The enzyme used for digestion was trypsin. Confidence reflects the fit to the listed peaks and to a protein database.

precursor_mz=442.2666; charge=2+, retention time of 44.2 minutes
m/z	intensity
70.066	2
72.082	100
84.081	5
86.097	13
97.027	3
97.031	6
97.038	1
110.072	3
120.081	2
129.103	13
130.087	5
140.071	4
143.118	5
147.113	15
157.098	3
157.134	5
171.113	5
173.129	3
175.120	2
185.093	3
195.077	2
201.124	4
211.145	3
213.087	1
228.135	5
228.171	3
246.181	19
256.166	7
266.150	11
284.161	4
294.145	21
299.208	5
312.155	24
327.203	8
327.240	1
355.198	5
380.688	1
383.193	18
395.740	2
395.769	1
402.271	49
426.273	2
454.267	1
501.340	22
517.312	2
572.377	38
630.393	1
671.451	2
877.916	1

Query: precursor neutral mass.
Multiplying (m/z − 1.00728) by 2 gives a neutral mass of 882.519 Da.

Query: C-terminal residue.
K, lysine.

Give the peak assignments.
147.113 (y1 +K) | 246.181 (y2 +V) | 402.271 (y4 +GV) | 501.340 (y5 +V) | 572.377 (y6 +A) | 671.451 (y7 +V) | 213.087 (b2 +(-17.03)-QT) | 312.155 (b3 +V) | 383.193 (b4 +A) | 129.103 (y1-H2O) | 130.087 (y1-NH3) | 228.171 (y2-H2O) | 327.240 (y3-H2O) | 195.077 (b2-H2O) | 294.145 (b3-H2O) | 185.093 (a2) | 284.161 (a3) | 355.198 (a4) | 143.118 (VA-CO internal) | 157.098 (VG internal) | 171.113 (VA internal) | 173.129 (TV-CO internal) | 201.124 (TV internal) | 228.135 (AVG internal) | 256.166 (VGV internal) | 327.203 (VAVG internal) | 72.082 (imm V) | 84.081 (imm K-NH3)

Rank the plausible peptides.
(-17.03)-QTVAVGVVK [0.99]

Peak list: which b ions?
b2, b3 and b4.

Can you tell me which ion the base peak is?
That's imm V at m/z 72.082, in other words the immonium ion of valine.

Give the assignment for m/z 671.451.
m/z 671.451 is assigned as y7, that is, the last 7 residues (VAVGVVK), charge 1+.

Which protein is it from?
Elongation factor 1-alpha (G4VAD2), residues 435 to 443; the same sequence is also encoded elsewhere (other genes: 1).